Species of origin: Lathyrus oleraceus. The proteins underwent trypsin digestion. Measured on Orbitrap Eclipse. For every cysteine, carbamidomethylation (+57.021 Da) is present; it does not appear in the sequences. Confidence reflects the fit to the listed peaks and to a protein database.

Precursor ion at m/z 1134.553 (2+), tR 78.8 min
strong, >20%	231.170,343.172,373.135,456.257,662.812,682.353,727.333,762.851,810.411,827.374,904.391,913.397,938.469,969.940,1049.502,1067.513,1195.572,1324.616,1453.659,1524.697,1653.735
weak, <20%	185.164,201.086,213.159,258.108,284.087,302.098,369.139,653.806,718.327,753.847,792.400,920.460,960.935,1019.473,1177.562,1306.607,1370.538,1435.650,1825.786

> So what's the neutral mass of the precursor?
2267.091 Da, obtained as 2 × (m/z − 1.00728).

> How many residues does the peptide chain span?
It contains 20 residues.

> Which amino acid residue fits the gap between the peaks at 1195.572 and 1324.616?
That is a gap of 129.044, so it matches glutamate (E) (residue mass 129.043).

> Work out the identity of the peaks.
y2 (231.17), b3 (343.17), b4 (456.26), b6 (682.35), b7 (810.41), b8 (938.47), b9 (1067.51), b10 (1195.57), b11 (1324.62), b11^2 (662.81), b12 (1453.66), b12^2 (727.33), b13 (1524.70), b13^2 (762.85), b14 (1653.74), b14^2 (827.37), b16 (1825.79), b16^2 (913.40), b17^2 (969.94), b18^2 (1019.47), y2-H2O (213.16), b7-H2O (792.40), b8-H2O (920.46), b9-H2O (1049.50), b10-H2O (1177.56), b11-H2O (1306.61), b11-H2O^2 (653.81), b12-H2O (1435.65), b12-H2O^2 (718.33), b13-H2O^2 (753.85), b16-H2O^2 (904.39), b17-H2O^2 (960.94), EA internal (201.09), EQ internal (258.11), EGD-H2O internal (284.09), EGD internal (302.10), AEGD internal (373.14)

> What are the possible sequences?
EGRLPEQQEQEEAEGDLVLV
Certainty: very strong, 99%
Runners-up: none close

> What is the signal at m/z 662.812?
It is b11^2 at m/z 662.812: the first 11 residues (EGRLPEQQEQE), charge 2+.

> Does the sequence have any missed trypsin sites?
1 found, after R3.

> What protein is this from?
AAA+ ATPase domain-containing protein (KIW84_061102, A0A9D5A688, Pisum sativum), residues 767 to 786 (shared; other genes: 1).

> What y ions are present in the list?
y2.